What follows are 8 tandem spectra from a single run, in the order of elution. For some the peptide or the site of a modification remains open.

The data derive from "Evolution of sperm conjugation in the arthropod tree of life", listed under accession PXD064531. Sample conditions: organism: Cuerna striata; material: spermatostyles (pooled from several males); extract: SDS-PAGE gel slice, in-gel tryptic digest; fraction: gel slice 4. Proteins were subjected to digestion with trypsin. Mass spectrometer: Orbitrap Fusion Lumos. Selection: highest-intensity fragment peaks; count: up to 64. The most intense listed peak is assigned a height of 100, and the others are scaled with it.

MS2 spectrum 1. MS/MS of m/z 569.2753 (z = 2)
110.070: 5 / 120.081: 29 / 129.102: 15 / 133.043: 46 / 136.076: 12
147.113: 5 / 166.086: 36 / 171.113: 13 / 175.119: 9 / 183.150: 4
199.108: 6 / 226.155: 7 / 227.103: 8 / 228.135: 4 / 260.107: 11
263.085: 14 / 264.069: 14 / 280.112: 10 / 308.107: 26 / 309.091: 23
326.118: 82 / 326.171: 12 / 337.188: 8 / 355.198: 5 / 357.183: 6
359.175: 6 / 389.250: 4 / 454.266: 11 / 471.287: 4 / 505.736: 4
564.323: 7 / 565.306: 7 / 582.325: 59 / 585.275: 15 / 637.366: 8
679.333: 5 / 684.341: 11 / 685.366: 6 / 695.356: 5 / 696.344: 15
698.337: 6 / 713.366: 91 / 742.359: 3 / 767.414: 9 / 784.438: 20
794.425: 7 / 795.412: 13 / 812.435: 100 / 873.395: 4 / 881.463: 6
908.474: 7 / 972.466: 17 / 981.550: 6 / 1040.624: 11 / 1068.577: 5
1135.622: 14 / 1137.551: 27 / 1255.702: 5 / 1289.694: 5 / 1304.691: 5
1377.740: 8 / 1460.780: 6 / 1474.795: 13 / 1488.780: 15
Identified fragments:
m/z 166.086: y(1)+ +F
m/z 326.118: y(2)+ +C[+57.0215]
m/z 226.155: b(2)+ +KP
m/z 355.198: b(3)+ +E
m/z 454.266: b(4)+ +V
m/z 582.325: b(5)+ +Q
m/z 713.366: b(6)+ +M
m/z 357.183: b(6)++
m/z 812.435: b(7)+ +V
m/z 972.466: b(8)+ +C[+57.0215]
m/z 308.107: y(2)-H2O+
m/z 337.188: b(3)-H2O+
m/z 695.356: b(6)-H2O+
m/z 696.344: b(6)-NH3+
m/z 794.425: b(7)-H2O+
m/z 795.412: b(7)-NH3+
m/z 784.438: a(7)+
m/z 1137.551: prec+
m/z 199.108: PE-CO internal
m/z 227.103: PE internal
m/z 228.135: VQ internal
m/z 260.107: QM internal
m/z 326.171: PEV internal
m/z 359.175: VQM internal
m/z 585.275: PEVQM internal
m/z 684.341: PEVQMV internal
m/z 120.081: immonium F
m/z 133.043: immonium C(cam)
Suggested sequence: KPEVQMVC[+57.0215]F
Est. probability: 99%
Not ruled out: none in contention

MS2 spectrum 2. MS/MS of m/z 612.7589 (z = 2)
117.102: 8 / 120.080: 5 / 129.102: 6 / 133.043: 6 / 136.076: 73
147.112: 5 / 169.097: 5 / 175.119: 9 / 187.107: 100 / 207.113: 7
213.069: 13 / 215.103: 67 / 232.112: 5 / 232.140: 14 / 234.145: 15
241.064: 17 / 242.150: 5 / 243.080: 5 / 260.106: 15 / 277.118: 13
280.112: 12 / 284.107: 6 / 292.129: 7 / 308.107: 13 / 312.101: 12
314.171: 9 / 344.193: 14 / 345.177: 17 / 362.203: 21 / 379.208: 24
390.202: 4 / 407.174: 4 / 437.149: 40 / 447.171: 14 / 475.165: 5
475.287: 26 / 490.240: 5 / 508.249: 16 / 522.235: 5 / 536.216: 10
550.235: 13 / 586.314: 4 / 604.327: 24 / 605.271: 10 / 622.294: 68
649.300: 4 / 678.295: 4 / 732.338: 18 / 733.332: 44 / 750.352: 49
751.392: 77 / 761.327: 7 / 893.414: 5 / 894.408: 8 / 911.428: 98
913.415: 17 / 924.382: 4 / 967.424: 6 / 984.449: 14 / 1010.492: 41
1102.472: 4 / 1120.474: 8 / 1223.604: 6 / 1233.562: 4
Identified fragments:
m/z 175.119: y(1)+ +R
m/z 232.140: y(2)+ +G
m/z 379.208: y(3)+ +F
m/z 508.249: y(4)+ +E
m/z 622.294: y(5)+ +N
m/z 750.352: y(6)+ +Q
m/z 913.415: y(7)+ +Y
m/z 984.449: y(8)+ +A
m/z 241.064: b(2)+ +C[+39.9949]P
m/z 312.101: b(3)+ +A
m/z 475.165: b(4)+ +Y
m/z 490.240: y(4)-H2O+
m/z 605.271: y(5)-NH3+
m/z 732.338: y(6)-H2O+
m/z 733.332: y(6)-NH3+
m/z 967.424: y(8)-NH3+
m/z 213.069: a(2)+
m/z 284.107: a(3)+
m/z 447.171: a(4)+
m/z 120.080: immonium F
m/z 136.076: immonium Y
Suggested sequence: C[+39.9949]PAYQNEFGR
Est. probability: 75%
Not ruled out: none in contention

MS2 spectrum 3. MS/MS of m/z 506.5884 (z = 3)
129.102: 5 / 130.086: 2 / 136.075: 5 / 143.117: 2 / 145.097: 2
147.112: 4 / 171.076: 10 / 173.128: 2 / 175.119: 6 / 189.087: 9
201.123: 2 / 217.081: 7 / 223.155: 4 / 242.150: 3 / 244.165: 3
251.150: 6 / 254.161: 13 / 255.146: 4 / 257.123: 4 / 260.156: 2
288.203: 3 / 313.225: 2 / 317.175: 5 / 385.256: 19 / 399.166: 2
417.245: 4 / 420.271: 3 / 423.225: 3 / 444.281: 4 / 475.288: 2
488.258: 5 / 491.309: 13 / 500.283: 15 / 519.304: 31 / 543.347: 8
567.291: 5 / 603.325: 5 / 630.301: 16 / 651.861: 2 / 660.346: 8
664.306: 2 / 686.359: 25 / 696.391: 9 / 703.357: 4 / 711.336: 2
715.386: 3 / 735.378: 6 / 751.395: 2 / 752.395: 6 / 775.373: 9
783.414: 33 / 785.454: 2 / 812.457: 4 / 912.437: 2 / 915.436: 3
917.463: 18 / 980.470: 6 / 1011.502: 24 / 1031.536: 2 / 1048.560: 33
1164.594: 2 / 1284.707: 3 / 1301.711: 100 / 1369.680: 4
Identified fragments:
m/z 175.119: y(1)+ +R
m/z 288.203: y(2)+ +I
m/z 417.245: y(3)+ +E
m/z 603.325: y(4)+ +W
m/z 660.346: y(5)+ +G
m/z 775.373: y(6)+ +D
m/z 630.301: b(5)+
m/z 915.436: b(8)+ +IDG
Suggested sequence: FNRPDIDGWEIR
Est. probability: 90%
Not ruled out: none in contention

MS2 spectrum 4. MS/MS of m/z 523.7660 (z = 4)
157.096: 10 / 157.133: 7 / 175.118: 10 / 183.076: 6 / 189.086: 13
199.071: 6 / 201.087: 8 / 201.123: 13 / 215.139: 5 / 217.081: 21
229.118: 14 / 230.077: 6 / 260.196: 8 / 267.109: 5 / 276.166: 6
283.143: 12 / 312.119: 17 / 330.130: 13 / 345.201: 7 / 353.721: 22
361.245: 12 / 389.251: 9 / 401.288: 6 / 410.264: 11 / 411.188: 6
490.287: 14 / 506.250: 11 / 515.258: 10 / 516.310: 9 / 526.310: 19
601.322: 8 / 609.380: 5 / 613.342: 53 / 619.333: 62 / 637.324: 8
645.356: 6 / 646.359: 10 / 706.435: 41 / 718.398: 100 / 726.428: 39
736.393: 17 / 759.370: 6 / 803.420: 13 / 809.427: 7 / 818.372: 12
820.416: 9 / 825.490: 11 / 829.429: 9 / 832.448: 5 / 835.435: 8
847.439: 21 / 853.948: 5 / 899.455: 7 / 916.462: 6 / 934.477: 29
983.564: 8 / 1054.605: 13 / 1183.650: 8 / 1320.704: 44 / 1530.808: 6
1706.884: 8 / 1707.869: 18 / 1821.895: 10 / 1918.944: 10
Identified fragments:
m/z 175.118: y(1)+ +R
m/z 276.166: y(2)+ +T
m/z 389.251: y(3)+ +I
m/z 526.310: y(4)+ +H
m/z 613.342: y(5)+ +S
m/z 726.428: y(6)+ +L
m/z 825.490: y(7)+ +V
m/z 983.564: y(9)+ +SA
m/z 1054.605: y(10)+ +A
m/z 1183.650: y(11)+ +E
m/z 1320.704: y(12)+ +H
m/z 1706.884: y(16)+
m/z 853.948: y(16)++
m/z 1821.895: y(17)+ +D
m/z 157.096: b(2)+ +GV
m/z 1530.808: y(14)-H2O+
m/z 1918.944: y(18)-NH3+
Suggested sequence: GVNDGTEVHEASAVLSHITR
Est. probability: 99%
Not ruled out: none in contention

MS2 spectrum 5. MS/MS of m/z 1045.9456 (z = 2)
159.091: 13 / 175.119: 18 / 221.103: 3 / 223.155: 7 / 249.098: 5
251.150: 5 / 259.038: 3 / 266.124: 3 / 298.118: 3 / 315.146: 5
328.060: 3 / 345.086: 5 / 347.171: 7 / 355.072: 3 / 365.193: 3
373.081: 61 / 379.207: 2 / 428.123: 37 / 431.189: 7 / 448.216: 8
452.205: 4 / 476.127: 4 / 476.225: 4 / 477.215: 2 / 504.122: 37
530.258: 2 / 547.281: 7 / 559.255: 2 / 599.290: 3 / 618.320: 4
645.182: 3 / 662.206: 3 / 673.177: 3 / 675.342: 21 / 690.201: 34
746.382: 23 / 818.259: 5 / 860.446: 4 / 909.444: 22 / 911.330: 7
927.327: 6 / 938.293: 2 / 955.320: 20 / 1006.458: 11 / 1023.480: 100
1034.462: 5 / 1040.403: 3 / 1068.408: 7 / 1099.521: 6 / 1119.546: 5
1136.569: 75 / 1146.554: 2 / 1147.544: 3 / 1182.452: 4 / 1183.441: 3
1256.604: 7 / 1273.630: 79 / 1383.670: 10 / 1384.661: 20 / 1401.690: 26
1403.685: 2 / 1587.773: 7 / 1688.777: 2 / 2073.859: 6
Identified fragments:
m/z 175.119: y(1)+ +R
m/z 347.171: y(3)+ +GD
m/z 448.216: y(4)+ +T
m/z 547.281: y(5)+ +V
m/z 618.320: y(6)+ +A
m/z 675.342: y(7)+ +G
m/z 746.382: y(8)+ +A
m/z 909.444: y(9)+ +Y
m/z 1023.480: y(10)+ +N
m/z 1136.569: y(11)+ +I
m/z 1273.630: y(12)+ +H
m/z 1401.690: y(13)+ +Q
m/z 1587.773: y(14)+ +W
m/z 259.038: b(2)+ +C[+39.9949]D
m/z 373.081: b(3)+ +N
m/z 504.122: b(4)+ +M
m/z 690.201: b(5)+ +W
m/z 818.259: b(6)+ +Q
m/z 955.320: b(7)+ +H
m/z 1068.408: b(8)+ +I
m/z 1182.452: b(9)+ +N
m/z 431.189: y(4)-NH3+
m/z 530.258: y(5)-NH3+
m/z 1006.458: y(10)-NH3+
m/z 1119.546: y(11)-NH3+
m/z 1256.604: y(12)-NH3+
m/z 1383.670: y(13)-H2O+
m/z 1384.661: y(13)-NH3+
m/z 355.072: b(3)-H2O+
m/z 673.177: b(5)-NH3+
m/z 938.293: b(7)-NH3+
m/z 345.086: a(3)+
m/z 476.127: a(4)+
m/z 662.206: a(5)+
m/z 927.327: a(7)+
m/z 1040.403: a(8)+
m/z 223.155: HI-CO internal
m/z 251.150: HI internal
m/z 266.124: QH internal
m/z 315.146: WQ internal
m/z 365.193: HIN internal
m/z 379.207: QHI internal
m/z 452.205: WQH internal
m/z 159.091: immonium W
Suggested sequence: C[+39.9949]DNMWQHINYAGAVTGDR
Est. probability: 75%
Not ruled out: none in contention

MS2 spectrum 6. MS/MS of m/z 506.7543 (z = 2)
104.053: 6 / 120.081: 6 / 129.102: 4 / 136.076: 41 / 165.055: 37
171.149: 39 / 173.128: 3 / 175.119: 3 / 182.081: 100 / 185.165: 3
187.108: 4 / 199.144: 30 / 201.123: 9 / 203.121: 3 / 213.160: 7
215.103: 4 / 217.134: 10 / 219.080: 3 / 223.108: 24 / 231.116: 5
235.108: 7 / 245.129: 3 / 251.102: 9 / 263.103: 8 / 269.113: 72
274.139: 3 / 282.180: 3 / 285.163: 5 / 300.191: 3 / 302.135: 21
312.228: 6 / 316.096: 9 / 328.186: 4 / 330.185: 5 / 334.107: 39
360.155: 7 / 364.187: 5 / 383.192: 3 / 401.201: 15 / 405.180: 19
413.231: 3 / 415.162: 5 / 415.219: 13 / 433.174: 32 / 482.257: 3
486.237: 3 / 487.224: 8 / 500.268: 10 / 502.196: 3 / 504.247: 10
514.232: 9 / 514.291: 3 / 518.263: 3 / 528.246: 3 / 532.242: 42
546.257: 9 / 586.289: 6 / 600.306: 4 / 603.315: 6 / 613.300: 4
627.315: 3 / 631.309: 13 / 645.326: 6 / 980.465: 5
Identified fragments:
m/z 182.081: y(1)+ +Y
m/z 269.113: y(2)+ +S
m/z 199.144: b(2)+ +VV
m/z 330.185: b(3)+ +M
m/z 532.242: b(5)+ +SD
m/z 631.309: b(6)+ +V
m/z 251.102: y(2)-H2O+
m/z 364.187: y(3)-H2O+
m/z 514.232: b(5)-H2O+
m/z 613.300: b(6)-H2O+
m/z 171.149: a(2)+
m/z 504.247: a(5)+
m/z 603.315: a(6)+
m/z 173.128: LS-CO internal
m/z 185.165: VL-CO internal
m/z 187.108: DV-CO internal
m/z 201.123: LS internal
m/z 203.121: VM-CO internal
m/z 213.160: VL internal
m/z 215.103: DV internal
m/z 219.080: MS internal
m/z 231.116: VM internal
m/z 282.180: VLS-H2O internal
m/z 300.191: VLS internal
m/z 302.135: SDV internal
m/z 316.096: MSD-H2O internal
m/z 328.186: DVL internal
m/z 334.107: MSD internal
m/z 415.219: SDVL internal
m/z 433.174: VMSD internal
m/z 104.053: immonium M
m/z 136.076: immonium Y
Suggested sequence: VVMSDVLSY
Est. probability: 99%
Not ruled out: none in contention

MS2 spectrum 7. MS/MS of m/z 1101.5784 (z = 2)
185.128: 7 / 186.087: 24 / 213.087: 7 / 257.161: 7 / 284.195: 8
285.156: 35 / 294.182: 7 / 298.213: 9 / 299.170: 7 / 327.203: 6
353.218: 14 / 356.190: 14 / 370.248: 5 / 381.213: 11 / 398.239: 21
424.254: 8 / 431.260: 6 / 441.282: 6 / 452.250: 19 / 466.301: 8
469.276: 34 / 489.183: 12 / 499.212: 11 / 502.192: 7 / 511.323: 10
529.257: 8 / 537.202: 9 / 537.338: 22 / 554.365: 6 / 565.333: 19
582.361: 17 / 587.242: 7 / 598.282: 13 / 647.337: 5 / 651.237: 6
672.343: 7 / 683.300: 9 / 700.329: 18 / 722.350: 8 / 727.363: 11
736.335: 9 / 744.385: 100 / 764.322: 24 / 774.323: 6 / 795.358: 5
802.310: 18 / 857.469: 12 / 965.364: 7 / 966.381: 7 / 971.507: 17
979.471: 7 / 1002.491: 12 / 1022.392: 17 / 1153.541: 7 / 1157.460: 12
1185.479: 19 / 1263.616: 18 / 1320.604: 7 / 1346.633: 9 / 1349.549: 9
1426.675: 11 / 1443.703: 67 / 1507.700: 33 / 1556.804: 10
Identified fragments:
m/z 431.260: y(4)+
m/z 647.337: y(6)+ +SE
m/z 744.385: y(7)+ +P
m/z 857.469: y(8)+ +L
m/z 971.507: y(9)+ +N
m/z 1263.616: y(11)+ +YE
m/z 1507.700: y(13)+ +PM[+15.9949]
m/z 186.087: b(2)+ +AN
m/z 285.156: b(3)+ +V
m/z 398.239: b(4)+ +L
m/z 469.276: b(5)+ +A
m/z 582.361: b(6)+ +L
m/z 727.363: y(7)-NH3+
m/z 1443.703: y(13)-CH4SO+
m/z 381.213: b(4)-NH3+
m/z 452.250: b(5)-NH3+
m/z 565.333: b(6)-NH3+
m/z 257.161: a(3)+
m/z 441.282: a(5)+
m/z 554.365: a(6)+
m/z 185.128: LA internal
m/z 284.195: VLA internal
m/z 298.213: LAL internal
m/z 327.203: NVL internal
m/z 499.212: PSENA internal
m/z 537.202: PM[+15.9949]YE internal
m/z 598.282: PSENAV internal
m/z 764.322: PM[+15.9949]YENL internal
Suggested sequence: ANVLALLPM[+15.9949]YENLPSENAVK
Est. probability: 75%
Not ruled out: none in contention

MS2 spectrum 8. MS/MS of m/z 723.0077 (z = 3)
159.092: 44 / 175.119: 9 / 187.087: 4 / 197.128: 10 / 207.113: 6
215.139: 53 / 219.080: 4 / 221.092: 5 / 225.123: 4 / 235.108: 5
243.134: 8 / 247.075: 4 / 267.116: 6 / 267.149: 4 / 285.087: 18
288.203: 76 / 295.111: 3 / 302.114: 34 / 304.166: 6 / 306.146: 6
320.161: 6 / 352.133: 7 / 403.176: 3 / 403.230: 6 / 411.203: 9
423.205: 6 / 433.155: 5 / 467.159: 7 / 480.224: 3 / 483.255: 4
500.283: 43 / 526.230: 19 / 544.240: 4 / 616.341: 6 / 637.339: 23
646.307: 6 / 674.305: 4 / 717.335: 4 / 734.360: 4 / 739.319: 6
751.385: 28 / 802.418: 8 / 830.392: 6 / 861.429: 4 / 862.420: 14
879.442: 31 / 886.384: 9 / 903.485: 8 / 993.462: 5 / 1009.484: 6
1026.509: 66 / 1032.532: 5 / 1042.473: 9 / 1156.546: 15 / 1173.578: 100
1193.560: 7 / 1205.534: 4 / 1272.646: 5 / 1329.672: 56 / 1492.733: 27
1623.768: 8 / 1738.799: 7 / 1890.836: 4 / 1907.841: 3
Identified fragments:
m/z 175.119: y(1)+ +R
m/z 288.203: y(2)+ +L
m/z 403.230: y(3)+ +D
m/z 500.283: y(4)+ +P
m/z 637.339: y(5)+ +H
m/z 751.385: y(6)+ +N
m/z 879.442: y(7)+ +Q
m/z 1026.509: y(8)+ +F
m/z 1173.578: y(9)+ +F
m/z 1272.646: y(10)+ +V
m/z 1329.672: y(11)+ +G
m/z 1492.733: y(12)+ +Y
m/z 1623.768: y(13)+ +M
m/z 1738.799: y(14)+ +D
m/z 243.134: b(2)+ +E[+14.0157]V
m/z 544.240: b(4)+ +WD
m/z 483.255: y(4)-NH3+
m/z 734.360: y(6)-NH3+
m/z 861.429: y(7)-H2O+
m/z 862.420: y(7)-NH3+
m/z 1009.484: y(8)-NH3+
m/z 1156.546: y(9)-NH3+
m/z 1907.841: y(15)-NH3+
m/z 225.123: b(2)-H2O+
m/z 411.203: b(3)-H2O+
m/z 526.230: b(4)-H2O+
m/z 215.139: a(2)+
m/z 717.335: prec-NH3+++
m/z 219.080: DM-CO internal
m/z 221.092: YG internal
m/z 247.075: DM internal
m/z 267.116: MY-CO internal
m/z 295.111: MY internal
m/z 302.114: WD internal
m/z 304.166: GVF internal
m/z 320.161: YGV internal
m/z 352.133: MYG internal
m/z 423.205: FFQ internal
m/z 433.155: WDM internal
m/z 467.159: DMYG internal
m/z 159.092: immonium W
Suggested sequence: E[+14.0157]VWDMYGVFFQNHPDLR
Est. probability: 90%
Not ruled out: none in contention